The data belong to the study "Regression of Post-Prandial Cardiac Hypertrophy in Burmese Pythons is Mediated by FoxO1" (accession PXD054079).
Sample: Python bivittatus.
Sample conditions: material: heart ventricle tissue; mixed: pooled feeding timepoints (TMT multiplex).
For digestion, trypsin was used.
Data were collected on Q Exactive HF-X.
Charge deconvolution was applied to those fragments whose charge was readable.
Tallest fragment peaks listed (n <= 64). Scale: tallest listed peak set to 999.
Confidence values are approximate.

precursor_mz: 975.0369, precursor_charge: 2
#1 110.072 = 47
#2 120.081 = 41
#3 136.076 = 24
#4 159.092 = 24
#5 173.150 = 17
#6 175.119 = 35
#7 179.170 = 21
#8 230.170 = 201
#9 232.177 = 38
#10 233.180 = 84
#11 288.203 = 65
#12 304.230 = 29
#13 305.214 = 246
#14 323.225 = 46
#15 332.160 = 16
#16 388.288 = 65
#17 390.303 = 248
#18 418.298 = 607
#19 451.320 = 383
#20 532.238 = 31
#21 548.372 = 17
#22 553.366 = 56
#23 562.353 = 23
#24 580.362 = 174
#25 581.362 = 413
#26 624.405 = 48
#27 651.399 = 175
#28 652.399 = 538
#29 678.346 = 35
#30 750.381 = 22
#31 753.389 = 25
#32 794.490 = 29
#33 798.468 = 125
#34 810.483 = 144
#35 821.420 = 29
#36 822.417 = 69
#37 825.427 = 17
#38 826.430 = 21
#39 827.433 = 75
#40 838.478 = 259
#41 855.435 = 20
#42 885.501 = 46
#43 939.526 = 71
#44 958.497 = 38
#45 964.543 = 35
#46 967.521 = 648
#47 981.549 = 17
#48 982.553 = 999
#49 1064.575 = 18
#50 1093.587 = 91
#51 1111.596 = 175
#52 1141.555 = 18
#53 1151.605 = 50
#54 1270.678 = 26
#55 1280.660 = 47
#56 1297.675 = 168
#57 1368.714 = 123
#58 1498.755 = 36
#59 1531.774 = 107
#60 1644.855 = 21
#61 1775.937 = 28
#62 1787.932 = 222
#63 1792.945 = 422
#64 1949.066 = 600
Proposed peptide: [+304.2071]-LYAWEPSFAEK[+304.2071]
Confidence in the match: 99%
Monoisotopic mass: 1948.0591 Da | Mass error: +0.1 ppm | Bond coverage: 10 of 10 | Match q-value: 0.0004 | Taxon: Python bivittatus
Matched peaks: 982.553 = y6 | 967.521 = b5 | 418.298 = b1 | 1949.066 = precursor | 652.399 = b3 | 581.362 = b2 | 451.320 = y1 | 838.478 = b4 | 390.303 = a1 | 305.214 = whole tag | 651.399 = y3 | 1111.596 = y7 | 580.362 = y2 | 1297.675 = y8 | 810.483 = a4 | 798.468 = y4 | 1368.714 = y9 | 1531.774 = y10 | 1093.587 = y7-H2O | 939.526 = a5 | 553.366 = a2 | 1151.605 = b7 | 624.405 = a3 | 1280.660 = b8-H2O | 885.501 = y5 | 120.081 = Imm-F | 1498.755 = b10 | 964.543 = y6-H2O | 532.238 = PSFAE internal | 159.092 = Imm-W | 136.076 = Imm-Y | 562.353 = y2-H2O | 1064.575 = b6 | 332.160 = PSF internal